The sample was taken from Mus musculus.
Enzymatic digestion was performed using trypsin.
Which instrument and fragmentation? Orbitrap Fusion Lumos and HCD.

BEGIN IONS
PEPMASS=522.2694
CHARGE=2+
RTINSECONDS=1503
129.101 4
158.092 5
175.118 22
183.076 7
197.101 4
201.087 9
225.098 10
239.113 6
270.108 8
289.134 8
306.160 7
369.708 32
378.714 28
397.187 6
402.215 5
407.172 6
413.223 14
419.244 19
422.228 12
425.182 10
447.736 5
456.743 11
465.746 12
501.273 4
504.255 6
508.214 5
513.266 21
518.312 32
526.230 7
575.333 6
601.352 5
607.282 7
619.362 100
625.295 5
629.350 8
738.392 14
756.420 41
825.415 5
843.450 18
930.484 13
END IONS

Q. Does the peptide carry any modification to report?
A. Yes. Modification entry: acetylation on the N-terminus.

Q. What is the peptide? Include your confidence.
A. (ac)-ASSHTVLMR
Chance of being right: 0.99

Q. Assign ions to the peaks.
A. 619.362 = y5, 756.420 = y6, 369.708 = y6-H2O^2, 518.312 = y4, 378.714 = y6^2, 175.118 = y1, 513.266 = prec-H2O^2, 419.244 = y3, 843.450 = y7, 413.223 = y7-H2O^2, 930.484 = y8, 422.228 = y7^2, 465.746 = y8^2, 456.743 = y8-H2O^2, 225.098 = int SH, 425.182 = b4, 201.087 = b2, 289.134 = y2-NH3, 270.108 = b3-H2O, 607.282 = b6-H2O, 306.160 = y2, 526.230 = b5, 183.076 = b2-H2O, 239.113 = int HT, 397.187 = a4, 407.172 = b4-H2O, 601.352 = y5-H2O, 625.295 = b6, 158.092 = y1-NH3, 402.215 = y3-NH3, 508.214 = b5-H2O

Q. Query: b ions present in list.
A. b2, b4, b5 and b6.

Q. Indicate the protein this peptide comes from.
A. 3'(2'),5'-bisphosphate nucleotidase 1 (Bpnt1, Q9Z0S1), residues 2 to 10.

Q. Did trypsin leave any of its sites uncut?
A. Count: 0.